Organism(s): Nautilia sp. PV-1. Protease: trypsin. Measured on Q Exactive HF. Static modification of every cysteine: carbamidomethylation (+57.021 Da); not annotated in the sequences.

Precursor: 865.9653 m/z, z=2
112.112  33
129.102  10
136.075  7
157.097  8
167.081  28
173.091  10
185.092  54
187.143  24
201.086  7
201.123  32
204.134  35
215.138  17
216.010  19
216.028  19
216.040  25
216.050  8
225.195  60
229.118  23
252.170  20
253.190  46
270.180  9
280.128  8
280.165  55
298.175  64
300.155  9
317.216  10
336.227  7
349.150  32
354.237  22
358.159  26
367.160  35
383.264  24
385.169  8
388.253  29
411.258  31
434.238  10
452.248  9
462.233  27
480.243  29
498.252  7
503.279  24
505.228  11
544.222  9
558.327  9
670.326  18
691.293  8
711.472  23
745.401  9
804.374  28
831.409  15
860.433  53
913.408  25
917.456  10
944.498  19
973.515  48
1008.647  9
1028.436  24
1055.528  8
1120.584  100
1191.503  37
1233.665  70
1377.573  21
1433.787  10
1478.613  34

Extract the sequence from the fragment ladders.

The 2+ precursor ion, m/z 865.9653, has neutral mass 1729.916 Da.

y ladder, read from the C-terminal end, beginning with water plus a proton (19.018):
y2 204.134: +185.116 = a gap (could be G + K, in either order)
y3 317.216: +113.082 = L/I
y4 388.253: +71.037 = A
y5 503.279: +115.026 = D
y7 745.401: +242.122 = a gap (could be E + L/I, or K + N, in either order)
y8 860.433: +115.032 = D
y9 973.515: +113.082 = L/I
y10 1120.584: +147.069 = F
y11 1233.665: +113.081 = L/I
y13 1433.787: +200.122 = a gap (could be L/I + S, or T + V, in either order)
Final y -> MH+: 297.14 = a gap, not read here

The b ladder begins at 1.007 (a proton) and is read from the N-terminus:
b2 201.086: +200.079 = a gap (could be A + E, in either order)
b4 385.169: +184.083 = a gap (could be P + S, in either order)
b5 498.252: +113.083 = L/I

Given the precursor mass, the b ion at 201.086 and the y ion at 1433.787 break bonds that are 97.06 apart: P
Given the precursor mass, the b ion at 385.169 and the y ion at 1433.787 break bonds that are 87.03 apart: S

So far the sequence reads <gap 200.079>PSLLFLD<gap 242.122>DAL<gap 185.116>, with masses in place of the unread parts. Any L could be I.

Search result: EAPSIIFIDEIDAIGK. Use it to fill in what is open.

- EA: calculated 200.080, observed 200.079
- EI: calculated 242.127, observed 242.122
- GK: calculated 185.116, observed 185.116
Peptide mass: 1729.914 Da (calculated).

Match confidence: confident, 99%
Annotated peaks: 204.134 y2; 317.216 y3; 388.253 y4; 503.279 y5; 745.401 y7; 860.433 y8; 973.515 y9; 1120.584 y10; 1233.665 y11; 1433.787 y13; 201.086 b2; 385.169 b4; 498.252 b5; 129.102 y1-H2O; 280.128 b3-H2O; 367.160 b4-H2O; 480.243 b5-H2O; 173.091 a2; 280.165 int(PSI-H2O); 298.175 int(PSI); 300.155 int(IDA); 358.159 int(IDE); 411.258 int(PSII); 505.228 int(FIDE); 558.327 int(PSIIF)